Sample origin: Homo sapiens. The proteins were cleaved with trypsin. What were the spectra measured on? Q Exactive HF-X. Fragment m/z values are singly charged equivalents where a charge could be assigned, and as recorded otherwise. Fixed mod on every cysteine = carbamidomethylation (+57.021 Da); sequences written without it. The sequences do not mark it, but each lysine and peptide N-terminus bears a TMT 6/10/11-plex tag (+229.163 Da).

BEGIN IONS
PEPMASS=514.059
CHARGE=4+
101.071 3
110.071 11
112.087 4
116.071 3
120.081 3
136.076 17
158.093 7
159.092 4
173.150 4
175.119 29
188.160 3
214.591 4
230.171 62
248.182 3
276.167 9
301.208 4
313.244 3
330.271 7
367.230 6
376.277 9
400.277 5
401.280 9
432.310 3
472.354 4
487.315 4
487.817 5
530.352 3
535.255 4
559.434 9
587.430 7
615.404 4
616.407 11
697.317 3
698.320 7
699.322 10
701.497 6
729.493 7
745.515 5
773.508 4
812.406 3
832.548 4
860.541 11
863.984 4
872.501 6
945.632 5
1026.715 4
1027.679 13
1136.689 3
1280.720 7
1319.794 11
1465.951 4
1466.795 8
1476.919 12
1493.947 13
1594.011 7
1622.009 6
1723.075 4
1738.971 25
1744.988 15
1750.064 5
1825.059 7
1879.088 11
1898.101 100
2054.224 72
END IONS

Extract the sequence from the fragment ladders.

The neutral mass calculated from the precursor m/z 514.059 and charge 4+ is 2052.207 Da.

y ions read from the C-terminal end; the starting point is water plus a proton (19.018):
y1 175.119: +156.101 = R
y? 1280.720: +1105.601 = residues left unassigned
y? 1466.795: +186.075 = W
MH+ exceeds the last y ion by 586.42, corresponding to K(+229.16) with the terminal +229.16

b ladder, starting at 1.007 for a proton, read from the N-terminus:
b1 587.430: +586.423 = K(+229.16) with the terminal +229.16
b2 773.508: +186.078 = W
b3 860.541: +87.033 = S
b5 1136.689: +276.148 = maybe L/I + Y; order not shown
b6 1493.947: +357.258 = K(+229.16)
b7 1622.009: +128.062 = Q
b8 1750.064: +128.055 = Q
End of the b ladder to MH+ - H2O: 285.14 = maybe E + R, or V + W; order not shown

From b 1750.064, y 175.119 and the neutral mass: 129.04 = E

Combined: KWS<gap 276.148>KQQER. These steps give only the mass of each gap.

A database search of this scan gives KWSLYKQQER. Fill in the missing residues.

LY accounts for the 276.148 gap (calc. 276.147).
The peptide's calculated mass is 2052.209 Da.

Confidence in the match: 99%
Peaks accounted for: 230.171 (intact tag), 175.119 (y1), 136.076 (immonium Y), 1493.947 (b6), 1476.919 (b6-NH3), 860.541 (b3), 559.434 (a1), 1466.795 (y9), 158.093 (y1-NH3), 1594.011 (a7), 1280.720 (y8), 587.430 (b1), 1622.009 (b7), 487.817 (b4++ 13C), 745.515 (a2), 1750.064 (b8), 832.548 (a3), 487.315 (b4++), 159.092 (immonium W), 112.087 (immonium R-NH3), 773.508 (b2), 1465.951 (a6), 1136.689 (b5), 101.071 (immonium Q)